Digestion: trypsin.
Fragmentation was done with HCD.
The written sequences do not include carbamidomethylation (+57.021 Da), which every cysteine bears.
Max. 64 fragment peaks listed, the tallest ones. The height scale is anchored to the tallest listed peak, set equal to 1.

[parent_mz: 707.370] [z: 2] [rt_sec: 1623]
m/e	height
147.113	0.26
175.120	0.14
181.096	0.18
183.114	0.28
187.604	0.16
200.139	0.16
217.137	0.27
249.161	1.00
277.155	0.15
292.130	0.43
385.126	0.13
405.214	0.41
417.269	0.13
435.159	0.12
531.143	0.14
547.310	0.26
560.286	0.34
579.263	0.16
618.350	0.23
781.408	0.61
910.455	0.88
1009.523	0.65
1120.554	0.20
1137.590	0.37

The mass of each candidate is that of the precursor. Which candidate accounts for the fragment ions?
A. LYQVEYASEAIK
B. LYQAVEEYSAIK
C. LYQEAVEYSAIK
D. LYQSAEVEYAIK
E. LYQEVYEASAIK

A, namely LYQVEYASEAIK. In terms of matched b and y ions, the counts are 9 for A, 5 for B, 5 for C, 5 for D and 7 for E.

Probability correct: 99%
Matched peaks: 147.113 is y1, 547.310 is y5, 618.350 is y6, 781.408 is y7, 910.455 is y8, 1009.523 is y9, 1137.590 is y10, 277.155 is b2, 405.214 is b3, 1120.554 is y10-NH3, 560.286 is y10-H2O(2+), 249.161 is a2, 292.130 is int YQ